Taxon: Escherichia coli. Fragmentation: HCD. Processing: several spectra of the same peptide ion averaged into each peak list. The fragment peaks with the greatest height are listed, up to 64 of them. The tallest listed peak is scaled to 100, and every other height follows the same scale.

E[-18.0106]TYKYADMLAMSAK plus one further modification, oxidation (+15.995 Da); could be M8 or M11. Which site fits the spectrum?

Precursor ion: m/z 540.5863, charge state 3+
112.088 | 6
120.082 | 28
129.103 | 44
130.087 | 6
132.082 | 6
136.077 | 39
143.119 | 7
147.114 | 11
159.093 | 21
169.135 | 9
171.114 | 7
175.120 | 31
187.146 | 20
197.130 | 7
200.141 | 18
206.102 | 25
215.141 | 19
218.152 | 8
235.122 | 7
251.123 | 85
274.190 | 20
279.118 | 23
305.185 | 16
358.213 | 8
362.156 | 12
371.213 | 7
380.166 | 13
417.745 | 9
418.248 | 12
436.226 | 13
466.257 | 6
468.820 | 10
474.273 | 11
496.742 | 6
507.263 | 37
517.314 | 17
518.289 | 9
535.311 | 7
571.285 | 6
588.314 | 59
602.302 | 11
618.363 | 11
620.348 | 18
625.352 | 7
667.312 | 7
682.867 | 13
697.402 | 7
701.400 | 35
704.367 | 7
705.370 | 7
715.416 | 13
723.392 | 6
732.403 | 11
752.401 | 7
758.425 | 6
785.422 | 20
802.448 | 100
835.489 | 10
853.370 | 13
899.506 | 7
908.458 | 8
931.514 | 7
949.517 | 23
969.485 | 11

Fits M8, not M11: y4 at 436.226, y5 at 507.263 and y6 at 620.348. The peptide is E[-18.0106]TYKYADM[+15.9949]LAMSAK, with the modification on M8.

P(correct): 99%
Identified fragments:
| m/z | ion |
|---|---|
| 129.103 | y1-H2O |
| 130.087 | y1-NH3 |
| 136.077 | imm Y |
| 147.114 | y1 |
| 200.141 | y2-H2O |
| 218.152 | y2 |
| 305.185 | y3 |
| 436.226 | y4 |
| 507.263 | y5 |
| 620.348 | y6 |
| 667.312 | b5 |